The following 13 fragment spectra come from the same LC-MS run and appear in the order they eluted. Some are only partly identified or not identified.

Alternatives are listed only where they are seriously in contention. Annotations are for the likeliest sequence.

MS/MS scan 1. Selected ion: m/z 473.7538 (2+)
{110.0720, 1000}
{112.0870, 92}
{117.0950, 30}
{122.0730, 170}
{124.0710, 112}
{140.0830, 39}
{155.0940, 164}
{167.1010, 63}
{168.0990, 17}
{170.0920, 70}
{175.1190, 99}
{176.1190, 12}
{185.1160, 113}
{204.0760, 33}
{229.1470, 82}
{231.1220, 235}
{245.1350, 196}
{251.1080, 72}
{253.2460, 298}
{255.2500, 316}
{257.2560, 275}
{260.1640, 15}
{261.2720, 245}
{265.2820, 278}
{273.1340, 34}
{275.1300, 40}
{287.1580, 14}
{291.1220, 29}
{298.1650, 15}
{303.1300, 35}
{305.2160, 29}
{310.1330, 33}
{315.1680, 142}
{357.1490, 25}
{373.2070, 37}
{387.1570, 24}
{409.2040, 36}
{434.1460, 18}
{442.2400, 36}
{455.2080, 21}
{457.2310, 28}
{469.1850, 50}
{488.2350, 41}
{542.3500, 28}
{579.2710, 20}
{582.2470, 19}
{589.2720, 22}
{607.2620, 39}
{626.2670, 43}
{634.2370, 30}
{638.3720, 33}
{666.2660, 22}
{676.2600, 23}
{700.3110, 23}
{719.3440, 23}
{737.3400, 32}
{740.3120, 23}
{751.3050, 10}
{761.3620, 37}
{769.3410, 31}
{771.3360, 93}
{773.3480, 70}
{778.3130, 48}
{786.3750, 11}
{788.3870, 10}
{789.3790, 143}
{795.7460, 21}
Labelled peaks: nothing assigned
Best hit: unassigned
Observed mass: 945.493 Da

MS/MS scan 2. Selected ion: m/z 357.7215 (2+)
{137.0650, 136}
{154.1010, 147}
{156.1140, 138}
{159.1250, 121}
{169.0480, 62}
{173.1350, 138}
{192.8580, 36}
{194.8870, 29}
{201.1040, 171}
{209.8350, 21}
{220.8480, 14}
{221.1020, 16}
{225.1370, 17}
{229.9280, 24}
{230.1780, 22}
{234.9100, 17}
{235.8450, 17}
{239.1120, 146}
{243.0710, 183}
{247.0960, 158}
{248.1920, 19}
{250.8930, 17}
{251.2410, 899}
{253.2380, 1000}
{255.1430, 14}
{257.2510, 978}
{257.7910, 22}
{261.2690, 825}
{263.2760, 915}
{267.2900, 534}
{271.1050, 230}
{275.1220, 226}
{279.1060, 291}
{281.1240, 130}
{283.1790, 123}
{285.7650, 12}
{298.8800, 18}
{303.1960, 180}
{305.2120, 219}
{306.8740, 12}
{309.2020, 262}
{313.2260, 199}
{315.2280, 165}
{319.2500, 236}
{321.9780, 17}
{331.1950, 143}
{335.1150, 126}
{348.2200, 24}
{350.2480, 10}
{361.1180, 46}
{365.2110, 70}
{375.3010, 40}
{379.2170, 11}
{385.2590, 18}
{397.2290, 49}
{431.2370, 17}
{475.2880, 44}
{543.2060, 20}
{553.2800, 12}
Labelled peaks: nothing assigned
Best hit: none found
Observed mass: 713.428 Da

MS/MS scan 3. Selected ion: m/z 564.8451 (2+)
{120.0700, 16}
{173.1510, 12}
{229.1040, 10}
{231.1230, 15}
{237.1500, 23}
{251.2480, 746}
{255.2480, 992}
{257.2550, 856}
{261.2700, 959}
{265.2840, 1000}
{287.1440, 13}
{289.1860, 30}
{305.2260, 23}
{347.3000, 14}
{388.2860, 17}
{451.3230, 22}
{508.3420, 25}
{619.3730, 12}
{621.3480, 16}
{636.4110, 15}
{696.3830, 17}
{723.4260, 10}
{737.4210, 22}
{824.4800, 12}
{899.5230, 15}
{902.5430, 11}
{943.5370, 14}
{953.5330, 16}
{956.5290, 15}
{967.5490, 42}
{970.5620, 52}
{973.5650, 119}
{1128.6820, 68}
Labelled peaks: nothing assigned
Best hit: unknown
Observed mass: 1127.676 Da

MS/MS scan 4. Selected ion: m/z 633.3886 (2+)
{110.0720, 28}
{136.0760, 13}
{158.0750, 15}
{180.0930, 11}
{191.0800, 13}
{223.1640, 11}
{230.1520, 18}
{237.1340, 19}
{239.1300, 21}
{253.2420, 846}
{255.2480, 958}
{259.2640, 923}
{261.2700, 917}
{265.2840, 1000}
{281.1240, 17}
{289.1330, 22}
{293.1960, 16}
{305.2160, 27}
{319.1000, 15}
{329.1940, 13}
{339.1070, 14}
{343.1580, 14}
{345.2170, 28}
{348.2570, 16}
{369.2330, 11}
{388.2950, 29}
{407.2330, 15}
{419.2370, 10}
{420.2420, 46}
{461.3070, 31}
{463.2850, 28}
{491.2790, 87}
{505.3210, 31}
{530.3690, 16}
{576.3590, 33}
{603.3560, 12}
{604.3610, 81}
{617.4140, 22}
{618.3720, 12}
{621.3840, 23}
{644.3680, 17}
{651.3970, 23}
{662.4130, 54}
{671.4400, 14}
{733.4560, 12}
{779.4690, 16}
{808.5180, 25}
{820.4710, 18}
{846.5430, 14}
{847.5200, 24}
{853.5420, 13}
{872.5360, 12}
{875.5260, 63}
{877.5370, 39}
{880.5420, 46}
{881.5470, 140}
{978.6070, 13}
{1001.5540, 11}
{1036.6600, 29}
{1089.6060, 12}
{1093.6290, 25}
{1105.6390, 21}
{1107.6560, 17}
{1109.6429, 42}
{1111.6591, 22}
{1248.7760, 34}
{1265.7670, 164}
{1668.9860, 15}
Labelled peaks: nothing assigned
Best hit: none found
Observed mass: 1264.763 Da

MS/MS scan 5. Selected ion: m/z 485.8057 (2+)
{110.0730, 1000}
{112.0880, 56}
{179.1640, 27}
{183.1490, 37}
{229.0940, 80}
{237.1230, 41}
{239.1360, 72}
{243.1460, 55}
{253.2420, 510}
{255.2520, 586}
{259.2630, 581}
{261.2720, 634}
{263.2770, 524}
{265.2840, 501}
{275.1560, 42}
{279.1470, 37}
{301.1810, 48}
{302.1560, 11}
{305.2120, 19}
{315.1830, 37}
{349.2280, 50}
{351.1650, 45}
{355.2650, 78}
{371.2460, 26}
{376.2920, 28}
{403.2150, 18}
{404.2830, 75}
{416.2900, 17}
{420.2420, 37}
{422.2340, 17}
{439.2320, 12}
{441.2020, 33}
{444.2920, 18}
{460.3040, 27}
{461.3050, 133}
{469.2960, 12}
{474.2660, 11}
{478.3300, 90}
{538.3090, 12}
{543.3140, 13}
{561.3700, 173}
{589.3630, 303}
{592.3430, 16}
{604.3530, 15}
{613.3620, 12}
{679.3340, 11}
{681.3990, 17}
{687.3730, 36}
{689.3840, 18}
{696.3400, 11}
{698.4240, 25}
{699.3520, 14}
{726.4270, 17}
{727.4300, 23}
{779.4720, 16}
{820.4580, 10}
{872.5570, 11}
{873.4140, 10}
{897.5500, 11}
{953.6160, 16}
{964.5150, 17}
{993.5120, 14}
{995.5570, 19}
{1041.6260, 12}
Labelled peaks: nothing assigned
Best hit: unknown
Observed mass: 969.597 Da

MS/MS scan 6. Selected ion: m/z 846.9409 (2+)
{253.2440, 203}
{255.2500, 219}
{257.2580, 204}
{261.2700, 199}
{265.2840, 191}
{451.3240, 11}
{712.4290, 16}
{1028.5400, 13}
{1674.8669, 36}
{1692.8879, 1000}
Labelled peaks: nothing assigned
Best hit: unidentified
Observed mass: 1691.867 Da

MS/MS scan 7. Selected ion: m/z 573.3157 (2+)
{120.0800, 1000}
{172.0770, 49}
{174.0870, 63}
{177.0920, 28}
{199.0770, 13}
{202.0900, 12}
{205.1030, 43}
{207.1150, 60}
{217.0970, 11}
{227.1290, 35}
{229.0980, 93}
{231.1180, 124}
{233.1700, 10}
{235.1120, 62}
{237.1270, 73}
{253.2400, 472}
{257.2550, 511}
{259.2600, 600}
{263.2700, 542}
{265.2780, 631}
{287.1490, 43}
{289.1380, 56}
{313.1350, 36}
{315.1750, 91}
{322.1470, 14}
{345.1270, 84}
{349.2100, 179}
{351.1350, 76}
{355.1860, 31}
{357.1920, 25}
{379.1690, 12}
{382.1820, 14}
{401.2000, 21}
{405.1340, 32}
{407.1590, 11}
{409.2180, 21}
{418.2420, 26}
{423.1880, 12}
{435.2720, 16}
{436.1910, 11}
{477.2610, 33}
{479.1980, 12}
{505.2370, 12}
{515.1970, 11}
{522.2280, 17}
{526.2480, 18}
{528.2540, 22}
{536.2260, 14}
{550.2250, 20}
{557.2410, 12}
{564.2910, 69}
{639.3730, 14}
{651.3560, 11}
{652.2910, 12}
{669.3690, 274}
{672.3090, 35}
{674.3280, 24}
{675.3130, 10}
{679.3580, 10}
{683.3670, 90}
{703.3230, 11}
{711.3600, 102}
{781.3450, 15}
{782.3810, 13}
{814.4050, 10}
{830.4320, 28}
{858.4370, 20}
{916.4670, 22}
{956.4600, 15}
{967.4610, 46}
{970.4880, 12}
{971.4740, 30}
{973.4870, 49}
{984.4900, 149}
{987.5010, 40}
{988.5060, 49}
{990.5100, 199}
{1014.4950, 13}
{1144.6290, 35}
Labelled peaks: nothing assigned
Best hit: none found
Observed mass: 1144.617 Da

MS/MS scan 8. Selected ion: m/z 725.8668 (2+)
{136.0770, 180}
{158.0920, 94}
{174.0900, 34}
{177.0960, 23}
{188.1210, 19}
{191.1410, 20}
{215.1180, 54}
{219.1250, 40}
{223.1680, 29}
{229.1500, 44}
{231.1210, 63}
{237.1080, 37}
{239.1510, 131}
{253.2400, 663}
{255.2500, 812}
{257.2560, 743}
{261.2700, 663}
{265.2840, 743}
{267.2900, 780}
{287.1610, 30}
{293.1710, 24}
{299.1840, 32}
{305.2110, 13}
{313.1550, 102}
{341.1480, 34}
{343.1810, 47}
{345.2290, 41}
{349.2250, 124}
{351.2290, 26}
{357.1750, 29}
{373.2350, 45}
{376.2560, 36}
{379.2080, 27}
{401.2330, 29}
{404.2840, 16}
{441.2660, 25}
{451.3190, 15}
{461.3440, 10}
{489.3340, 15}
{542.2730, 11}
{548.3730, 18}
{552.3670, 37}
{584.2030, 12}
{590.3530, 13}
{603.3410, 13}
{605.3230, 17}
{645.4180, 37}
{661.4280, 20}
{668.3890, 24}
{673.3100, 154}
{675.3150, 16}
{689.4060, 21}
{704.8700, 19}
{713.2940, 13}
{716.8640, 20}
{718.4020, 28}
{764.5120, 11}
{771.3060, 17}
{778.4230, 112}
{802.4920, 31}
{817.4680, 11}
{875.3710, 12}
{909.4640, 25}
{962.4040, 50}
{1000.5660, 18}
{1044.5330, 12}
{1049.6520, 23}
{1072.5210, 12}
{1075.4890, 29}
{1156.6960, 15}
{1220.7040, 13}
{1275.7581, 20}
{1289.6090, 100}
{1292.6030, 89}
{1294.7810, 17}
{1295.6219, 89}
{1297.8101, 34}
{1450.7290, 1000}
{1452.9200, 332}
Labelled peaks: {"y_3 +FGR": 379.2080, "y_4 +Y": 542.2730, "y_5 +M": 673.3100, "y_7 +SD": 875.3710, "y_8 +S": 962.4040, "y_9 +I": 1075.4890, "b_1 +[+304.2071]-A": 376.2560, "b_2 +I": 489.3340, "b_5 +SSD": 778.4230, "b_6 +M": 909.4640, "b_7 +Y": 1072.5210, "y_1-NH3": 158.0920, "y_2-NH3": 215.1180, "y_6-NH3": 771.3060, "a_2": 461.3440, "a_3": 548.3730, "a_7": 1044.5330, "precursor-H2O^2+": 716.8640, "precursor": 1450.7290, "imm. Y": 136.0770, "tag ion": 305.2110}
Best hit: [+304.2071]-AISSDMYFGR 0.75
Observed mass: 1449.719 Da

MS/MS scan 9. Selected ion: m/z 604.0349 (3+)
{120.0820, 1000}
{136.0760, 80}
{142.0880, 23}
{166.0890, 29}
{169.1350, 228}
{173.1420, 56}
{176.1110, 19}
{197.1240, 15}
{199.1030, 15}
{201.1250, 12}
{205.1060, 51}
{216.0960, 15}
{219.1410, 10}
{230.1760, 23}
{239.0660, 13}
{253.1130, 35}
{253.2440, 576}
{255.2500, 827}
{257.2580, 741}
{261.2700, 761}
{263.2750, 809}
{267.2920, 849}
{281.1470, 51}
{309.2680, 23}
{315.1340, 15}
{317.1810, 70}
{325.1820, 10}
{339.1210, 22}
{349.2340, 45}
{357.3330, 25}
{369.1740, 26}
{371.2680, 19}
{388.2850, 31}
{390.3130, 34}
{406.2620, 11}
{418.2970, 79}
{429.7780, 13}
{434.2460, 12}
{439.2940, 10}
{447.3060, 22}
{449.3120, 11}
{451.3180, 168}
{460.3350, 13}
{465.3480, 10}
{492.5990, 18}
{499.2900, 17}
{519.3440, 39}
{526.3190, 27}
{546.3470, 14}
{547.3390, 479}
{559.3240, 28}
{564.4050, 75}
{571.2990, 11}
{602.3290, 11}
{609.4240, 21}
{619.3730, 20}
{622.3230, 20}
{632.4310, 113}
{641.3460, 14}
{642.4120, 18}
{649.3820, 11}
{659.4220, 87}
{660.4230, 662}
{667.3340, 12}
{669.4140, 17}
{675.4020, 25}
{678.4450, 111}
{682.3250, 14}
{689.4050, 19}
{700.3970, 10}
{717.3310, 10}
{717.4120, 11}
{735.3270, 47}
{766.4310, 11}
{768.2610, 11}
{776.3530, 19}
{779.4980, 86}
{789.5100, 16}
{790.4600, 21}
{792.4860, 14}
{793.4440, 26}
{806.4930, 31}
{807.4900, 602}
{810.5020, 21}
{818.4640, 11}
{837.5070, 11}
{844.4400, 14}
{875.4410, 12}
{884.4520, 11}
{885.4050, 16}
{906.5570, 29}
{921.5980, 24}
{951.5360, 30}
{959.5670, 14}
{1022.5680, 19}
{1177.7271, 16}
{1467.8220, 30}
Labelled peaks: {"y_1 +K[+304.2071]": 451.3180, "y_2 +L": 564.4050, "y_3 +N": 678.4450, "y_5 +VE": 906.5570, "b_1 +[+304.2071]-L": 418.2970, "b_2 +E": 547.3390, "b_3 +I": 660.4230, "b_4 +F": 807.4900, "y_4-NH3": 790.4600, "b_3-H2O": 642.4120, "a_2": 519.3440, "a_3": 632.4310, "a_4": 779.4980, "imm. F": 120.0820}
Best hit: [+304.2071]-LEIFPVENLK[+304.2071] 0.95
Observed mass: 1809.083 Da

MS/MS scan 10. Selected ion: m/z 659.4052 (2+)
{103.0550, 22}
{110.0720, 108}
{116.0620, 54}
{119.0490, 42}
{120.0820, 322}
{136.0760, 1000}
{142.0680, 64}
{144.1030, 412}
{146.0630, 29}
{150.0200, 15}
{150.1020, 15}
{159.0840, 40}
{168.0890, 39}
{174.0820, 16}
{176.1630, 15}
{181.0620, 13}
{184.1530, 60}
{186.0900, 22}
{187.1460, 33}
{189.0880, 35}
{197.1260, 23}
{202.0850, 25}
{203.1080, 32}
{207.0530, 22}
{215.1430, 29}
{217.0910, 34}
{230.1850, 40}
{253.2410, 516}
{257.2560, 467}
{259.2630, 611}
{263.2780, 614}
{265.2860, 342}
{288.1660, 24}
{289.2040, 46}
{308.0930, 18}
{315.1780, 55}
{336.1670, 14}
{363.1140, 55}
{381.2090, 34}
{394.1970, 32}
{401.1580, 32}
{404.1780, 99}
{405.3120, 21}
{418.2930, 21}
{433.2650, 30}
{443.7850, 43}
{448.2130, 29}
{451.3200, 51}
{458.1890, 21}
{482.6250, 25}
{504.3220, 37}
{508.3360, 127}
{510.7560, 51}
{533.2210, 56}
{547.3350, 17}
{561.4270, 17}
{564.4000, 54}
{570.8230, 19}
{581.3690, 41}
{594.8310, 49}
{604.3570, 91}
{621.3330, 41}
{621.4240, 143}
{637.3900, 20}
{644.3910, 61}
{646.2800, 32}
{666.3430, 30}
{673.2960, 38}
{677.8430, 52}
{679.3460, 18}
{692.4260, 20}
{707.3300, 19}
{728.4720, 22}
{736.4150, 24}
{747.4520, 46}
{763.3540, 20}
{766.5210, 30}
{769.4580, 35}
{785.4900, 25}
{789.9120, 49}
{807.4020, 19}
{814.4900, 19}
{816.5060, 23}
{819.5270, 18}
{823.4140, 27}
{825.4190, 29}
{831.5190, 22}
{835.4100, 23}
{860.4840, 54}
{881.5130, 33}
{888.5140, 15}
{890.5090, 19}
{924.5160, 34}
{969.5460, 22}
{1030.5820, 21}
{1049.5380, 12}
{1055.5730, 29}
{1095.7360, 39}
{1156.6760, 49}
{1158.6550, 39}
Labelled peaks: nothing assigned
Best hit: unknown
Observed mass: 1316.796 Da

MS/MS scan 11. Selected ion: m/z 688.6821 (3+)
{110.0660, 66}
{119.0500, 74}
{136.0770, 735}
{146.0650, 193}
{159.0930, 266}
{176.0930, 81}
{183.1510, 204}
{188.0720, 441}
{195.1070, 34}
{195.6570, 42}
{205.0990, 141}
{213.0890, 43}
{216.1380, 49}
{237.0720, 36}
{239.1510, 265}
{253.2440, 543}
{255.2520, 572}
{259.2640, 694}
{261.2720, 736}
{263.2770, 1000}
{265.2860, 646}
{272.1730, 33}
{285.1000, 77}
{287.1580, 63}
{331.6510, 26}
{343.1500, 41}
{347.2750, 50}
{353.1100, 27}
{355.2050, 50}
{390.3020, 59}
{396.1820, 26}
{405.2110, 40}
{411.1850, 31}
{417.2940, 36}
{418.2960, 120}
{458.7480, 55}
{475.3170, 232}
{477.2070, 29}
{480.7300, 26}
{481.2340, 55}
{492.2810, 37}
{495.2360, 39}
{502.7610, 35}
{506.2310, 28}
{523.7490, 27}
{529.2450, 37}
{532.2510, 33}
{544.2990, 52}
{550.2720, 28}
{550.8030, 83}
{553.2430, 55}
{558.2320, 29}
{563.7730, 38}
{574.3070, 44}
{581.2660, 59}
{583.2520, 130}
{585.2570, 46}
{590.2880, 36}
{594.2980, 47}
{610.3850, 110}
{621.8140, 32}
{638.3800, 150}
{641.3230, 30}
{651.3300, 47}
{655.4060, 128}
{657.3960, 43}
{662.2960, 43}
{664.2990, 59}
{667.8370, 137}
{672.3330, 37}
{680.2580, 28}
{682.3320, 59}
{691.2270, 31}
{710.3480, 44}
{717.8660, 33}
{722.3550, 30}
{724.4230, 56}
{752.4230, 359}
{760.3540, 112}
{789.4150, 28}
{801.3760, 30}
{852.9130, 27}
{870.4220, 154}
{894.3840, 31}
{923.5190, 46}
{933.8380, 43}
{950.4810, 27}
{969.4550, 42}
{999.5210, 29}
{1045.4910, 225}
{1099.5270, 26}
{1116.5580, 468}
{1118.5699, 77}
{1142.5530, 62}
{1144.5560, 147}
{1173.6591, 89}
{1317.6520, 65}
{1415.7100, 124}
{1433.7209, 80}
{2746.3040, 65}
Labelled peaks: nothing assigned
Best hit: unassigned
Observed mass: 2063.024 Da

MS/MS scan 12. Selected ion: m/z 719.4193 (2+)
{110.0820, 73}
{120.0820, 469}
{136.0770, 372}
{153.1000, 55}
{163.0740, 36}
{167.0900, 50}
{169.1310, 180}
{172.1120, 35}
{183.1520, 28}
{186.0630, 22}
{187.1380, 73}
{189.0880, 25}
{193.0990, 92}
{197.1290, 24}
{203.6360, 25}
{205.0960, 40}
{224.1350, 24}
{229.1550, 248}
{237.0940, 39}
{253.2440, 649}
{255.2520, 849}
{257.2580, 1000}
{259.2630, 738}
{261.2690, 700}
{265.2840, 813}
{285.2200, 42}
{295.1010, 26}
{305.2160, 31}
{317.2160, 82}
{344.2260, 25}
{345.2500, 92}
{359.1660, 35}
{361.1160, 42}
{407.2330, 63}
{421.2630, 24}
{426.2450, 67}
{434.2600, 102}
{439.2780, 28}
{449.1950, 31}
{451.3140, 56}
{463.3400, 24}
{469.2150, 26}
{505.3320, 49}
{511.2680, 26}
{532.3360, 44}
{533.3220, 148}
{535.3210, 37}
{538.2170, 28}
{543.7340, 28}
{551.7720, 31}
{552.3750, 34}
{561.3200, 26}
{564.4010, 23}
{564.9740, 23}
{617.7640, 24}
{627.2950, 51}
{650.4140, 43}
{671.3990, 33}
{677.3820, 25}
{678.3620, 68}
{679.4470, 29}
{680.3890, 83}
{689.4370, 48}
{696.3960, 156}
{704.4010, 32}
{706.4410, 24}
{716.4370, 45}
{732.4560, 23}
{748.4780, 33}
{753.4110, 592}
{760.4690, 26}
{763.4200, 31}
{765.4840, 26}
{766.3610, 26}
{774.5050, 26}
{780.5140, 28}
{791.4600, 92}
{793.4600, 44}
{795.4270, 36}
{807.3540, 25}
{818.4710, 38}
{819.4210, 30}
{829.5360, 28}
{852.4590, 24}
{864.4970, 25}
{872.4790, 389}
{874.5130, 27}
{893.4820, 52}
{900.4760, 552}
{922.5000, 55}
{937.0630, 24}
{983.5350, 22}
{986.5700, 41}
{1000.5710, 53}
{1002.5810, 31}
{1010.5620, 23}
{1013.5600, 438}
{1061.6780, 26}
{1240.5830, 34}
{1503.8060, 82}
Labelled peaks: nothing assigned
Best hit: unidentified
Observed mass: 1436.824 Da

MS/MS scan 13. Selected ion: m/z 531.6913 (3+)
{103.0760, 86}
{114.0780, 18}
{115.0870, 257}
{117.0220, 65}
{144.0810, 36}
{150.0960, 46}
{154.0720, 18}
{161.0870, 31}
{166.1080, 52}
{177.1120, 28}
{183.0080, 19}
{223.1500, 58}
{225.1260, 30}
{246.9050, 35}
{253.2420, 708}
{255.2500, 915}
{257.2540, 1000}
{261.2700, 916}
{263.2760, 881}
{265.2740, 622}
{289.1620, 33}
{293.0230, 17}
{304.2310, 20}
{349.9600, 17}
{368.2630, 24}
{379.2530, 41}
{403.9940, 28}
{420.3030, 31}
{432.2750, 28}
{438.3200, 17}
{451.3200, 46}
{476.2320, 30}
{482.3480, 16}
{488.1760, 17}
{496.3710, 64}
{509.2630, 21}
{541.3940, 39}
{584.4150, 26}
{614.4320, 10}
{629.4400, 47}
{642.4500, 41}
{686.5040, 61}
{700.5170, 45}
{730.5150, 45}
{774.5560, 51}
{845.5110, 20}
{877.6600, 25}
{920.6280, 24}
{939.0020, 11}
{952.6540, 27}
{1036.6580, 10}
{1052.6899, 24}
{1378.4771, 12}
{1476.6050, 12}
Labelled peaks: nothing assigned
Best hit: unidentified
Observed mass: 1592.052 Da

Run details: The sample comes from Cricetulus griseus. The study examines how S-sulfocysteine, a cysteine derivative used in feeds, is taken up and metabolized by antibody-producing CHO-K1 GS cells during a fed-batch process. Cells fed cysteine or S-sulfocysteine were sampled over culture days for metabolomics and TMT-based proteomics. These runs are high-pH fractions of one TMT-multiplexed day-10 proteome sample. Sample details: run type: fraction series; strain: CHO-K1 GS; material: cells; extract: tryptic peptides, high pH reversed-phase fraction; fraction: fraction 3. Digest: trypsin. The instrument in this experiment was timsTOF Pro.